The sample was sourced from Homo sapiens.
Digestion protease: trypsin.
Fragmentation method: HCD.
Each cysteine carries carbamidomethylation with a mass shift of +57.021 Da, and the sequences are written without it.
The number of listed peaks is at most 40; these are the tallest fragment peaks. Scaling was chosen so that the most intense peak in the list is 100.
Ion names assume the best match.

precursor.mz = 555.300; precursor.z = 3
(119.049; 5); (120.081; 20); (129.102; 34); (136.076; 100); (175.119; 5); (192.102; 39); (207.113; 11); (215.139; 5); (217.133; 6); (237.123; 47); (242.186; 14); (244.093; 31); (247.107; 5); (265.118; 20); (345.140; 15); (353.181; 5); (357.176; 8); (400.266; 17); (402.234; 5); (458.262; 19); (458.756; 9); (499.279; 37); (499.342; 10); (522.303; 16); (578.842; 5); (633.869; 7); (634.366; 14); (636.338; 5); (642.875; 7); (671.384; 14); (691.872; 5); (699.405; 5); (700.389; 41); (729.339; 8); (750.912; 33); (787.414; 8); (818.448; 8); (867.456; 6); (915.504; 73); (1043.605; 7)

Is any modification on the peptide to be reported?
No modifications to list.

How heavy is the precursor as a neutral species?
The expression (m/z − 1.00728) × 3 evaluates to 1662.878 Da.

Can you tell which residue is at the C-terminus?
K (lysine).

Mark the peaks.
y3 +PRK 400.27, y6 +GDV 671.38, y7 +F 818.45, y8 +P 915.50, y9 +K 1043.61, y9++ 522.30, y10++ +L 578.84, y11++ +Q 642.88, y12++ +D 700.39, y13++ +T 750.91, b2 +YT 265.12, y1-H2O 129.10, y11-H2O++ 633.87, y11-NH3++ 634.37, y12-NH3++ 691.87, b2-H2O 247.11, a2 237.12, internal LK 242.19, internal DQ 244.09, internal TDQ 345.14, internal DQL 357.18, immonium F 120.08, immonium Y 136.08

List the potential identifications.
YTDQLKPFGDVPRK
Assignment confidence: 99%